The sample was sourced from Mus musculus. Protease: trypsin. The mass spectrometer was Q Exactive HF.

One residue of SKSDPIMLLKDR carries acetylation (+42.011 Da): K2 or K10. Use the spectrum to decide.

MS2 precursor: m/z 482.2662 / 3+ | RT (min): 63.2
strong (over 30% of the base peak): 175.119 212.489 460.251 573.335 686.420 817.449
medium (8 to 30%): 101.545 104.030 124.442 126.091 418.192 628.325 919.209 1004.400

Agreement with y(3) at 460.251, y(4) at 573.335 and y(5) at 686.420 is found for K10 but not for K2. The residue carrying it is K10: SKSDPIMLLK(+42.01)DR.

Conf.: firm, 99%
Peak labels:
y(4) 573.335
y(3) 460.251
y(1) 175.119
y(5) 686.420
b(6) 628.325
b(4) 418.192
imm. K(ac)-NH3 126.091